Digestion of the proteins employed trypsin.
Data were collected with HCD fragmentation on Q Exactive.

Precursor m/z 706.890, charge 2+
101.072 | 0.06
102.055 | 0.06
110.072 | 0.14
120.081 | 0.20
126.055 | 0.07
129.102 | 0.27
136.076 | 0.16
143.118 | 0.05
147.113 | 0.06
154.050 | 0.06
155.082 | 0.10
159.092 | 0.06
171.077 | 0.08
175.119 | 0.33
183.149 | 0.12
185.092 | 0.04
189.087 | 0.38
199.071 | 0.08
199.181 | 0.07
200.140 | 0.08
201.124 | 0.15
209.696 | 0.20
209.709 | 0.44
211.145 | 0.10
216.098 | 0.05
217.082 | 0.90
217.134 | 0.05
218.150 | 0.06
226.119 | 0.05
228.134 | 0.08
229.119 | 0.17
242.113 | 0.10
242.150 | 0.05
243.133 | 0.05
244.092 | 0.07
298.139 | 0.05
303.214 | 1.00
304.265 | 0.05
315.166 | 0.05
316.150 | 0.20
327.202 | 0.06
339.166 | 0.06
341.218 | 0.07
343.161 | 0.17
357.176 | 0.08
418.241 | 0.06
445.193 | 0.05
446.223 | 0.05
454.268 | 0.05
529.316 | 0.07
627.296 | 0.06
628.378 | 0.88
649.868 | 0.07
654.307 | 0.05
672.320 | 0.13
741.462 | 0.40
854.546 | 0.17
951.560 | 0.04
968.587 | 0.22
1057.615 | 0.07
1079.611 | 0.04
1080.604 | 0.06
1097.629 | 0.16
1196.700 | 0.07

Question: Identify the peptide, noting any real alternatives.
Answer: SEVENLLPLDKR (99%)

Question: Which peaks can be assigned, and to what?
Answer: immonium E = 102.06, y1 = 175.12, LP-CO internal = 183.15, a2 = 189.09, b2-H2O = 199.07, NL-CO internal = 200.14, EV-CO internal = 201.12, LP internal = 211.15, EN-CO internal = 216.10, b2 = 217.08, NL internal = 228.13, EV internal = 229.12, EN internal = 244.09, b3-H2O = 298.14, y2 = 303.21, b3 = 316.15, ENL-H2O internal = 339.17, NLL internal = 341.22, VEN internal = 343.16, ENL internal = 357.18, y3 = 418.24, b4 = 445.19, PLDK internal = 454.27, y5 = 628.38, b6-H2O = 654.31, b6 = 672.32, y6 = 741.46, y7 = 854.55, y8-NH3 = 951.56, y8 = 968.59, y9-H2O = 1079.61, y9-NH3 = 1080.60, y9 = 1097.63, y10 = 1196.70

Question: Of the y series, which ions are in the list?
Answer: y1, y2, y3, y5, y6, y7, y8, y9 and y10.

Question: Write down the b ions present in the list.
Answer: b2, b3, b4 and b6.